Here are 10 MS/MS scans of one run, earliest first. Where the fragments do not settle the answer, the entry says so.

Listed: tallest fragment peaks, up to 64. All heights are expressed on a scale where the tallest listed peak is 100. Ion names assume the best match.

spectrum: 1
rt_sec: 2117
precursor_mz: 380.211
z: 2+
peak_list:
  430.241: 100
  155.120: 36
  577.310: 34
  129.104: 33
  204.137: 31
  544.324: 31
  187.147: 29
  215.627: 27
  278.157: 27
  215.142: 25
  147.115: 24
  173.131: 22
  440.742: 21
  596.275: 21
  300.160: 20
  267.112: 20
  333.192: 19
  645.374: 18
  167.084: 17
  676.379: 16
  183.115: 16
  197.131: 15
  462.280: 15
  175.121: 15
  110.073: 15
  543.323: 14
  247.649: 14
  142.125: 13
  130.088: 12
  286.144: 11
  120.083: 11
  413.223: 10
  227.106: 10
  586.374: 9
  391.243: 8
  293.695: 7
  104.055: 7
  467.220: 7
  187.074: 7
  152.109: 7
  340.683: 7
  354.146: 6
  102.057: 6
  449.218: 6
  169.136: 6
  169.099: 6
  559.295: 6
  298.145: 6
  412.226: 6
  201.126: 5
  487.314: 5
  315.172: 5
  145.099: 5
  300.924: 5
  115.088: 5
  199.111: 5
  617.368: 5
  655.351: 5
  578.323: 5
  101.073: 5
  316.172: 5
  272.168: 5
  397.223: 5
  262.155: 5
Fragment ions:
147.115: y1+ +K
278.157: y2+ +M
391.243: y3+ +L
462.280: y4+ +A
577.310: y5+ +D
676.379: y6+ +V
183.115: b2+ +T[Dehydrated]V
298.145: b3+ +D
129.104: y1-H2O+
130.088: y1-NH3+
559.295: y5-H2O+
155.120: a2+
286.144: int(VDA)
300.160: int(DAL)
316.172: int(ALM)
104.055: M immonium
Candidates: {"T[Dehydrated]VDALMK": "85%"}
Share of listed intensity explained: 30%
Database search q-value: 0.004

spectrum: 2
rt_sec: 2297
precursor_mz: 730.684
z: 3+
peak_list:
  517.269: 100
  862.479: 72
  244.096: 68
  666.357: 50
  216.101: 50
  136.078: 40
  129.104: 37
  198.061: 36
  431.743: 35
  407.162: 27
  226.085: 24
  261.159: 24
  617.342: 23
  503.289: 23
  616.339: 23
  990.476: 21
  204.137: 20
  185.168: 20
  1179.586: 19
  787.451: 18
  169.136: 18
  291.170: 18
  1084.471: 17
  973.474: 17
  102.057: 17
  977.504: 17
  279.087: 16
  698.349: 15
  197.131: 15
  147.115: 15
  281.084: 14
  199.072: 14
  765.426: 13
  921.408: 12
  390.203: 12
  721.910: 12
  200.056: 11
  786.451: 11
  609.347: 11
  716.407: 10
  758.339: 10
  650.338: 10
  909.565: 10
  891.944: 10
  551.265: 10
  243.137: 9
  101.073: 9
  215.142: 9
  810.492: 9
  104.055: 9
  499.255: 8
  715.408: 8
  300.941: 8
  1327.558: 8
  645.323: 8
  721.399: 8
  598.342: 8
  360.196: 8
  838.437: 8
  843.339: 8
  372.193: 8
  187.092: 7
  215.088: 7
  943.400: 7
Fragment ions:
147.115: y1+ +K
261.159: y2+ +N
390.203: y3+ +E
503.289: y4+ +L
666.357: y5+ +Y
765.426: y6+ +V
862.479: y7+ +P
431.743: y7++
977.504: y8+ +D
891.944: y14++
973.474: y15++ +Y
244.096: b2+ +NE
407.162: b3+ +Y
1084.471: b8+
1327.558: b10+ +QD
129.104: y1-H2O+
372.193: y3-H2O+
187.092: y3-NH3++
226.085: b2-H2O+
216.101: a2+
169.136: int(PV-CO)
197.131: int(PV)
215.142: int(LE-CO)
243.137: int(LE)
360.196: int(PVY)
101.073: Q immonium
102.057: E immonium
136.078: Y immonium
Candidates: {"NEYYKQEEQDPVYLENK at M+1": "99%"}
Share of listed intensity explained: 54%
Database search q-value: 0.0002
Protein match: Replication initiator protein (BN424_pb0001, A0A1Z5AZ26)

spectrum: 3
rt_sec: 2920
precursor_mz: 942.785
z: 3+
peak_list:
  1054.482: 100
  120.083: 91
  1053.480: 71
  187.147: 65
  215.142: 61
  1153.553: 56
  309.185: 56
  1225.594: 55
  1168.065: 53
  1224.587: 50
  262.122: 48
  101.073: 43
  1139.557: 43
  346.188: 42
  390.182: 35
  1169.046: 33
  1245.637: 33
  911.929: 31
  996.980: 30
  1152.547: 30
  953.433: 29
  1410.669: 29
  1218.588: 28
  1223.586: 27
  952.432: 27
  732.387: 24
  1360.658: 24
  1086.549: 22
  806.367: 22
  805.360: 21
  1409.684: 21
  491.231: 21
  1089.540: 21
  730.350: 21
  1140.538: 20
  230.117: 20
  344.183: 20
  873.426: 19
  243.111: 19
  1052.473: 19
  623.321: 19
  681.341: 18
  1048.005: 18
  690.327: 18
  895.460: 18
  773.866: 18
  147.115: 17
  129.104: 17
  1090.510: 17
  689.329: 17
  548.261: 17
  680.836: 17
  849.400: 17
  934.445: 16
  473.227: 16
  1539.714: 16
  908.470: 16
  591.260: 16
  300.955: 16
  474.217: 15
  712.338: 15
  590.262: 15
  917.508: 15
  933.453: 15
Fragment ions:
147.115: y1+ +K
732.387: y7+
895.460: y8+ +Y
1089.540: y10+ +GH
1245.637: y12+ +GV
623.321: y12++
1360.658: y13+ +N[Deamidated]
680.836: y13++
773.866: y15++ +AD
911.929: y17++ +FE
996.980: y19++ +GI
1139.557: y22++ +PST
1168.065: y23++ +G
1218.588: y24++ +T
262.122: b2+ +FN
390.182: b3+ +Q
491.231: b4+ +T
548.261: b5+ +G
129.104: y1-H2O+
473.227: b4-H2O+
101.073: Q immonium
120.083: F immonium
681.341: y13++ isotope
Candidates: {"FNQTGPSTGIFEADN[Deamidated]GVGHYASNEALK at M+1": "90%"}
Share of listed intensity explained: 36%
Protein match: Ureidoglycolate dehydrogenase (allD, A0AAW9JWC5)

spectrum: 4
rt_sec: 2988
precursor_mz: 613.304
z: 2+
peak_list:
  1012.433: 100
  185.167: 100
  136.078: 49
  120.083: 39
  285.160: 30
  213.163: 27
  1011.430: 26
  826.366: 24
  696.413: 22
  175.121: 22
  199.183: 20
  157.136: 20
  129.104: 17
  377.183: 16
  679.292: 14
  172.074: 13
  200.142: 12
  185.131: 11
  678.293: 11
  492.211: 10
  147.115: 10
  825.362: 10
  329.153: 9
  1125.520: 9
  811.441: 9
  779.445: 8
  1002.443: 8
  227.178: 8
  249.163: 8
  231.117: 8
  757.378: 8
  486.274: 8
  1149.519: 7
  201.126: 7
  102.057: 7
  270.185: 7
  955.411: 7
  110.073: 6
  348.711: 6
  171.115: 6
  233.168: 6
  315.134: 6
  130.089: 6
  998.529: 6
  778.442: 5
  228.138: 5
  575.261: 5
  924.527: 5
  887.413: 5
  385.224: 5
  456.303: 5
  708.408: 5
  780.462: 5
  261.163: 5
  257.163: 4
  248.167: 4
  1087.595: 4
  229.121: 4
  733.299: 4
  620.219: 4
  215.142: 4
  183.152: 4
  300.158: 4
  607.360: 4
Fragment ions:
175.121: y1+ +R
377.183: y3+ +SD
492.211: y4+ +D
678.293: y5+ +W
825.362: y6+ +F
1011.430: y8+ +GE
213.163: b2+ +VI
270.185: b3+ +G
185.167: a2+
300.158: int(IGE)
102.057: E immonium
120.083: F immonium
679.292: y5+ isotope
826.366: y6+ isotope
1012.433: y8+ isotope
Candidates: {"VIGEFWDSDR at M+2": "99%"}
Share of listed intensity explained: 49%
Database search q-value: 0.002
Protein match: YitT family protein (RAK27_17350, A0AAW9K8A4)

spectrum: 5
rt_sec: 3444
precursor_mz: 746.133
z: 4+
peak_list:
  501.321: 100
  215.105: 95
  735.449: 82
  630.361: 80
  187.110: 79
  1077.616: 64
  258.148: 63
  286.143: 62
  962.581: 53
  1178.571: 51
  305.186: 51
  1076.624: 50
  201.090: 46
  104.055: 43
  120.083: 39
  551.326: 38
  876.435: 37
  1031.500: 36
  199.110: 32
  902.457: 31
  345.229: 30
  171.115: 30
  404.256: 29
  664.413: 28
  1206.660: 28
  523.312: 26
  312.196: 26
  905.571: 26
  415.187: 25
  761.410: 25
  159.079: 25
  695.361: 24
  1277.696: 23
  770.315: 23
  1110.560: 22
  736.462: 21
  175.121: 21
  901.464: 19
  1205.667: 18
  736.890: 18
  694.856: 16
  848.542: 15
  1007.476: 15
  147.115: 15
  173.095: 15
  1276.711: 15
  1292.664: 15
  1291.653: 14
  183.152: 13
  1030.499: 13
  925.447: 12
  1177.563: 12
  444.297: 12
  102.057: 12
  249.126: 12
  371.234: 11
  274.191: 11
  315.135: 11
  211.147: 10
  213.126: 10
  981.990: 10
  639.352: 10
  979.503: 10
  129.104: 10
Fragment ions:
175.121: y1+ +R
274.191: y2+ +V
345.229: y3+ +A
444.297: y4+ +V
501.321: y5+ +G
630.361: y6+ +E
761.410: y7+ +M
876.435: y8+ +D
1007.476: y9+ +M
925.447: y17++
159.079: b2+ +TG
258.148: b3+ +V
371.234: b4+ +I
1110.560: b21++
286.143: int(EGV)
102.057: E immonium
104.055: M immonium
120.083: F immonium
Candidates: {"TGVITFNLEGVHPHDLATAMDMEGVAVR at M+1": "98%"}
Share of listed intensity explained: 32%
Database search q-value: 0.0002

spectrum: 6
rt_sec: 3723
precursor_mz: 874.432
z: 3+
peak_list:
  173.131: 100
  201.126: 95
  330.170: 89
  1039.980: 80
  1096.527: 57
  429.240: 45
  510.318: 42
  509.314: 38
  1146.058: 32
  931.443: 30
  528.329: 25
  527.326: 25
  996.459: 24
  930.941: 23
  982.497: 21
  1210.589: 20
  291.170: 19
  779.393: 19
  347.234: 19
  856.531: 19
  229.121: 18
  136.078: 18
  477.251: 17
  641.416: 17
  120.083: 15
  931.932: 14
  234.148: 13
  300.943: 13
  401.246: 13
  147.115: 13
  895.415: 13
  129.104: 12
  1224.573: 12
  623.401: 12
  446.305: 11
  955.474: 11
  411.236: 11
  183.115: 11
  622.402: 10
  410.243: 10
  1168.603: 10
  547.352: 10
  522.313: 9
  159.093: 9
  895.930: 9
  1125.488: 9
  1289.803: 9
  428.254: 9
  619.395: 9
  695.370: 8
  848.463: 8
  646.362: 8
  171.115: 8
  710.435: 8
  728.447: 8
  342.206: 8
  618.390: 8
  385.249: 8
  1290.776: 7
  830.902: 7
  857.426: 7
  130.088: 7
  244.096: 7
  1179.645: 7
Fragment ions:
147.115: y1+ +K
234.148: y2+ +S
291.170: y3+ +G
477.251: y4+ +W
955.474: y8+
830.902: y14++
930.941: y16++ +AE
996.459: y17++ +M
1039.980: y18++ +S
1096.527: y19++ +I
1146.058: y20++ +V
1210.589: y21++ +E
201.126: b2+ +SL
330.170: b3+ +E
429.240: b4+ +V
129.104: y1-H2O+
130.088: y1-NH3+
183.115: b2-H2O+
173.131: a2+
401.246: a4+
229.121: int(EV)
342.206: int(LEV)
120.083: F immonium
136.078: Y immonium
159.093: W immonium
931.443: y16++ isotope
Candidates: {"SLEVISMAEEEGSRFPYAFWGSK at M+1": "99%"}
Share of listed intensity explained: 61%
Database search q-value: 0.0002
Protein match: Allantoate deiminase (allC, A0AAW9JR08)

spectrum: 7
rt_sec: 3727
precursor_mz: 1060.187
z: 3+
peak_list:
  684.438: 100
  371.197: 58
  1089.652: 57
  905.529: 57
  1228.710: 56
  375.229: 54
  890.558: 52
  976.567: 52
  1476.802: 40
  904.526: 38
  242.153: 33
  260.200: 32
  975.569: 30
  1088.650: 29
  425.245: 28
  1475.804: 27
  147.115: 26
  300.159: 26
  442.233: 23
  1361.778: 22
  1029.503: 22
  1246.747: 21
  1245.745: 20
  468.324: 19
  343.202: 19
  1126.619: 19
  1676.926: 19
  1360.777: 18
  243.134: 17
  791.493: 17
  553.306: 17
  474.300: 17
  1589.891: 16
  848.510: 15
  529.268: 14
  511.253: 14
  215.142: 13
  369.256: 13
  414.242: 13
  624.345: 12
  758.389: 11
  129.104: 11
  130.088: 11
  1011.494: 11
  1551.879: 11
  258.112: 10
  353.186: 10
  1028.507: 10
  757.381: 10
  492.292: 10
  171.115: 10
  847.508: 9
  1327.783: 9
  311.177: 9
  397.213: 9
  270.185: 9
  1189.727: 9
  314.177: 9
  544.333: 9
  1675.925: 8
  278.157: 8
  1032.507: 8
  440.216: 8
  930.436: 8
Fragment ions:
147.115: y1+ +K
544.333: y4+ +HIF
1126.619: y9+
243.134: b2+ +IE
300.159: b3+ +G
371.197: b4+ +A
129.104: y1-H2O+
130.088: y1-NH3+
353.186: b4-H2O+
215.142: a2+
343.202: a4+
Candidates: {"IEGAIMTTNGEDQC[Carbamidomethyl]SLTETPADWLHIFK at M+1": "50%", "IEGAIMTTN[Deamidated]GEDQC[Carbamidomethyl]SLTETPADWLHIFK": "5%"}

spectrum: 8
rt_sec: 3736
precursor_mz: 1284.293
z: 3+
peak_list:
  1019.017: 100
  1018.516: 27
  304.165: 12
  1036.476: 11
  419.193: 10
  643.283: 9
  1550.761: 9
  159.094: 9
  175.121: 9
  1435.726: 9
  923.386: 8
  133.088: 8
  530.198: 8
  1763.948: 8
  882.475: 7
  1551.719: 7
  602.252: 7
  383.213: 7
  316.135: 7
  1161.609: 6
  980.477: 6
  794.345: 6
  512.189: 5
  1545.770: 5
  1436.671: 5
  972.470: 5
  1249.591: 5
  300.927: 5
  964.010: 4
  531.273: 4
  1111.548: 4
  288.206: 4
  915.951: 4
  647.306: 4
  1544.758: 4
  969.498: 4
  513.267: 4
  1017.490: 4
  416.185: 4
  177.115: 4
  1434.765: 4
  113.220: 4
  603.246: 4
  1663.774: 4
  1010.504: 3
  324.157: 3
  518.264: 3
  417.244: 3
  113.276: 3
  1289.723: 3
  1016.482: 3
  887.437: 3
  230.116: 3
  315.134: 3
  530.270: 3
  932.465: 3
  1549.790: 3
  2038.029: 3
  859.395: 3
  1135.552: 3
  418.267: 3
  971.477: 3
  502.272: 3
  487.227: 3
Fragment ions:
175.121: y1+ +R
304.165: y2+ +E
419.193: y3+ +D
518.264: y4+ +V
647.306: y5+ +E
324.157: y5++
794.345: y6+ +M[Oxidation]
923.386: y7+ +E
1036.476: y8+ +L
1135.552: y9+ +V
1249.591: y10+ +N
1663.774: y14+
969.498: b10+
1544.758: b15+
887.437: b17++ +TQ
915.951: b18++ +G
980.477: b19++ +E
859.395: y7-CH4SO+
972.470: y8-CH4SO+
513.267: b6-H2O+
971.477: b19-H2O++
230.116: int(SAA)
315.134: int(QGE)
416.185: int(TQGE)
1545.770: b15+ isotope
Candidates: {"STLSAAIMGHPSYEVTQGEILLDGENVLEM[Oxidation]EVDER at M+2": "95%"}
Share of listed intensity explained: 29%
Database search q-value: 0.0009
Protein match: Fe-S cluster assembly ATPase SufC (sufC, A0AAW9K147)

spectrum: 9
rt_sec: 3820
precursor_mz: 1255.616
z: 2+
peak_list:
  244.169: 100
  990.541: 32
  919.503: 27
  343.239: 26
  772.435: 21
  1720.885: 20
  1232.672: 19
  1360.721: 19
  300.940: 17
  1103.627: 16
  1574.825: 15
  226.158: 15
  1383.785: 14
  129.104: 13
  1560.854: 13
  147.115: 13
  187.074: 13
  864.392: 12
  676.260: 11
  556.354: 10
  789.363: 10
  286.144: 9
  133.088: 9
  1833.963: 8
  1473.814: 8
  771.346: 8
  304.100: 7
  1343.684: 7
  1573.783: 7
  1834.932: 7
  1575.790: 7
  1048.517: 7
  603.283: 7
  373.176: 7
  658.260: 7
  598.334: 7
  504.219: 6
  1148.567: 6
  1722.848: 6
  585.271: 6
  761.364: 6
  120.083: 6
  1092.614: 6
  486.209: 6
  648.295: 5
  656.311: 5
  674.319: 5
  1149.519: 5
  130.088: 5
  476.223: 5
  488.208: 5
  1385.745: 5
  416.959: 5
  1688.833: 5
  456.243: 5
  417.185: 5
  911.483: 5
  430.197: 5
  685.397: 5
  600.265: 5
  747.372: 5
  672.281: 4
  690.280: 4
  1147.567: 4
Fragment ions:
147.115: y1+ +K
244.169: y2+ +P
343.239: y3+ +V
556.354: y5+ +NV
685.397: y6+ +E
772.435: y7+ +S
919.503: y8+ +F
990.541: y9+ +A
1103.627: y10+ +L
1232.672: y11+ +E
1360.721: y12+ +Q
1473.814: y13+ +L
1560.854: y14+ +S
1720.885: y15+ +C[Carbamidomethyl]
1833.963: y16+ +I
187.074: b2+ +GE
286.144: b3+ +V
373.176: b4+ +S
488.208: b5+ +N[Deamidated]
789.363: b8+ +GMI
1149.519: b11+ +C[Carbamidomethyl]SL
129.104: y1-H2O+
130.088: y1-NH3+
226.158: y2-H2O+
658.260: b7-H2O+
771.346: b8-H2O+
761.364: a8+
304.100: int(N[Deamidated]GM)
417.185: int(N[Deamidated]GMI)
430.197: int(SENV)
120.083: F immonium
Candidates: {"GEVSN[Deamidated]GMIC[Carbamidomethyl]SLQELAFSENVVPK at M+1": "90%"}
Share of listed intensity explained: 67%
Protein match: Phenylalanine--tRNA ligase beta subunit (pheT, A0AAW9K3W0)

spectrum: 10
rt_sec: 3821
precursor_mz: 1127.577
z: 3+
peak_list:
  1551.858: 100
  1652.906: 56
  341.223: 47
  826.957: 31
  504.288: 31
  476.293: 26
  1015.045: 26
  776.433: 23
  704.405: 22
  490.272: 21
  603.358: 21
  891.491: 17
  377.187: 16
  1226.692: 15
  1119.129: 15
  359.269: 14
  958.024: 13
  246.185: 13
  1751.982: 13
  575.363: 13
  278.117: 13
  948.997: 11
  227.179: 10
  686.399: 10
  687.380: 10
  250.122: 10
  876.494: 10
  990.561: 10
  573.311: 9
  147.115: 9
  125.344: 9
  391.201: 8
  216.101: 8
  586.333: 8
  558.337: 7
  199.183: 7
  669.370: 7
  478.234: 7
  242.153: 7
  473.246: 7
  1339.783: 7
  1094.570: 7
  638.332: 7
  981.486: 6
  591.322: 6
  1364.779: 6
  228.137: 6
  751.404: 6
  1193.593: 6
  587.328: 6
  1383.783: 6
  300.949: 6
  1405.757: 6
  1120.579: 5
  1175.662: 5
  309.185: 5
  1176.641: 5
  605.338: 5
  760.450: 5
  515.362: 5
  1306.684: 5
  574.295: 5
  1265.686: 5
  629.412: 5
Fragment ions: -
Candidates: no reliable match

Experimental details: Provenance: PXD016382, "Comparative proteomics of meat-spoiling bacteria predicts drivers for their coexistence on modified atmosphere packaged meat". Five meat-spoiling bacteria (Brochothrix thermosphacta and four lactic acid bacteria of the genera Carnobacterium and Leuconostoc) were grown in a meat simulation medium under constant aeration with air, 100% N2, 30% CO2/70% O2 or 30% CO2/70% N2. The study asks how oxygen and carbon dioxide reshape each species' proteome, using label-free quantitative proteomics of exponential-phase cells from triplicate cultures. Recorded for this sample: material: bacterial cells; medium: meat simulation medium; time: exponential growth phase. The protease used was trypsin. Spectra were acquired by HCD fragmentation; the instrument was Q Exactive HF-X.